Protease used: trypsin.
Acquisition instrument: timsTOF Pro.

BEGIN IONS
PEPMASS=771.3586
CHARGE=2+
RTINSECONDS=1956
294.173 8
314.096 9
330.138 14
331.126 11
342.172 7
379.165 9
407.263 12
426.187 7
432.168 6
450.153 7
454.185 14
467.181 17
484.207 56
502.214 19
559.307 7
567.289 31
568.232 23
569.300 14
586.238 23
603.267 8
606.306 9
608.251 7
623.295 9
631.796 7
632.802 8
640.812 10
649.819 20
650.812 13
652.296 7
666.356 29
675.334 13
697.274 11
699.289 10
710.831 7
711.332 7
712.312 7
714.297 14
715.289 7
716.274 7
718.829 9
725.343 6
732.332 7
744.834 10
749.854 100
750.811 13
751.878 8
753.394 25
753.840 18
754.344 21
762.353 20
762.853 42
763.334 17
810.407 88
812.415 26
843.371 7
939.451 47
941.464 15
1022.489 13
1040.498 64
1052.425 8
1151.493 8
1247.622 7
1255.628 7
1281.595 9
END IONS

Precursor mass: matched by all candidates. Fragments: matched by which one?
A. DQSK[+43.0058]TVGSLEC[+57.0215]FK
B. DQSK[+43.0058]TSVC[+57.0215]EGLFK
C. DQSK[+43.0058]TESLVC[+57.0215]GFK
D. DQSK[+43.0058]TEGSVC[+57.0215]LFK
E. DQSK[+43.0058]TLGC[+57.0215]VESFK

(D)

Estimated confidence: 90%
What each peak is:
294.173	y2
407.263	y3
567.289	y4
666.356	y5
753.394	y6
810.407	y7
939.451	y8
1040.498	y9
606.306	y10++
649.819	y11++
331.126	b3
502.214	b4
603.267	b5
568.232	b10++
1022.489	y9-H2O
1281.595	y11-NH3
640.812	y11-H2O++
314.096	b3-NH3
484.207	b4-H2O
586.238	b5-NH3
714.297	b6-H2O
715.289	b6-NH3
762.353	precursor-H2O++
762.853	precursor-NH3++